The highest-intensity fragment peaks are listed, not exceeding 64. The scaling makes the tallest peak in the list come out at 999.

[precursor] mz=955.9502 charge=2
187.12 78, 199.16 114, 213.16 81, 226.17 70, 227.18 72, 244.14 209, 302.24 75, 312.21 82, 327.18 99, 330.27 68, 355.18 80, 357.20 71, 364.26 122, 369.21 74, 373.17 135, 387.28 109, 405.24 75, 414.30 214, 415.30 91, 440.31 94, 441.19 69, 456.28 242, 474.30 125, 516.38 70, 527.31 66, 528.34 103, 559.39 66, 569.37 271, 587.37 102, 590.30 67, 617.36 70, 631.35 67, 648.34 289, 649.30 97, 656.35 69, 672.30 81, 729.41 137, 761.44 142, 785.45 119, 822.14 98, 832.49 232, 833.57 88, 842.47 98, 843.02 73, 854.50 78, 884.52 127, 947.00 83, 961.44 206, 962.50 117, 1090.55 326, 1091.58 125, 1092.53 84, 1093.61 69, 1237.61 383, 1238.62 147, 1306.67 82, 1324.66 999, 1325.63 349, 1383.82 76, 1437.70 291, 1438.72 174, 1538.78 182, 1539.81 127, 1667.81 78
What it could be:
#1 SGVETLSFEEAINEEEK	confident, 99%
PTMs: none
Mass error: +3.4 ppm
Explained intensity: 70%
Bonds covered: 11 of 16
Organism: Nitrosopumilus maritimus
Observed mass: 1909.886 Da
Order not shown by the fragments: S1-V3, N13-E14, E15-K17
Ion assignments: b3-H2O+ (226.17) | b3-NH3+ (227.18) | b3+ (244.14) | b4-H2O+ (355.18) | b4+ (373.17) | y3-H2O+ (387.28) | y3+ (405.24) | b5-H2O+ (456.28) | b5+ (474.30) | y4-H2O+ (516.38) | a6+ (559.39) | b6-H2O+ (569.37) | b6+ (587.37) | y5-NH3+ (631.35) | y5+ (648.34) | y5+ iso1 (649.30) | b7-H2O+ (656.35) | y6+ (761.44) | y7+ (832.49) | y7+ iso1 (833.57) | p-H2O++ (947.00) | y8+ (961.44) | y8+ iso1 (962.50) | y9+ (1090.55) | y9+ iso1 (1091.58) | y10+ (1237.61) | y10+ iso1 (1238.62) | y11-H2O+ (1306.67) | y11+ (1324.66) | y11+ iso1 (1325.63) | y12+ (1437.70) | y12+ iso1 (1438.72) | y13+ (1538.78) | y13+ iso1 (1539.81) | y14+ (1667.81)

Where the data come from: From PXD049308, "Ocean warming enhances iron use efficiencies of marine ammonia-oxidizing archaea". The sample comes from Nitrosopumilus maritimus SCM1. Sample details: strain: SCM1; material: whole cells; medium: trace metal clean medium with 1 mM ammonia. The enzyme used for digestion was trypsin. The mass spectrometer used for acquisition was Orbitrap Fusion. MS2 resolution: low (0.5 m/z tolerance).